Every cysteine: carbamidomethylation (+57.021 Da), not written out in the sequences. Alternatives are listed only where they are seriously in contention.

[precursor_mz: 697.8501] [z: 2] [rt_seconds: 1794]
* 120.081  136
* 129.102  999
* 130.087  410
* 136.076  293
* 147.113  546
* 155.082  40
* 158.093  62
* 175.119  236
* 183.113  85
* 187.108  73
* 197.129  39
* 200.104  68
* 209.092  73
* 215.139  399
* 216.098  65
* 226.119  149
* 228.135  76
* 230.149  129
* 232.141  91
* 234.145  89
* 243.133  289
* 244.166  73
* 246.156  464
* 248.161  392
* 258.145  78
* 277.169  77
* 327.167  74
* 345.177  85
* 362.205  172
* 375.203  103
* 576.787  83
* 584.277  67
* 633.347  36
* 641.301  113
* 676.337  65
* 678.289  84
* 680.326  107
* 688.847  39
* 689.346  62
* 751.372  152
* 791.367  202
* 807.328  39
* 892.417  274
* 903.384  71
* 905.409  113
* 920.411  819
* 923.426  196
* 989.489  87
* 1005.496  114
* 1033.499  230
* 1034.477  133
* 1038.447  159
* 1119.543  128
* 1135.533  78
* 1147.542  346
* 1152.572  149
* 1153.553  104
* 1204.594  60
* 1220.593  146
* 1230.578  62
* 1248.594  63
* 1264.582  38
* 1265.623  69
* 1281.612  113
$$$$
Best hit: IEYNRDEINTK (99%)
Modified residues: none
Calculated mass: 1393.6838 Da
Mass error: +1.4 ppm
Share of listed intensity explained: 68%
Bond coverage: 9 of 10
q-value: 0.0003
From protein: Uncharacterized protein (TDE_1553, Q73MF5)
Protein positions: 59-69
Organism: Treponema denticola
Neutral mass: 1393.686 Da
Marked peaks:
y1-H2O	129.102
b7	920.411
y1	147.113
y1-NH3	130.087
a2	215.139
y2	248.161
b9	1147.542
imm. Y	136.076
b2	243.133
a7	892.417
b8	1033.499
b6	791.367
y3	362.205
y9	1152.572
a10	1220.593
y2-H2O	230.149
a9	1119.543
a8	1005.496
y10	1281.612
y10^2	641.301
y8	989.489
y3-NH3	345.177
y9^2	576.787
y9-NH3	1135.533
IN internal	228.135
b7-NH3	903.384
b5	676.337
NT internal	216.098
b10	1248.594
b10-H2O	1230.578
parent-NH3^2	689.346
parent-H2O^2	688.847
y10-NH3	1264.582

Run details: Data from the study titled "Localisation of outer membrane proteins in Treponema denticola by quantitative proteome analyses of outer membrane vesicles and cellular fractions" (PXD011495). The specimen is from Treponema denticola ATCC 35405. Recorded for this sample: strain: ATCC 35405. Proteolysis: trypsin. Instrument: Q Exactive (fragmentation by HCD).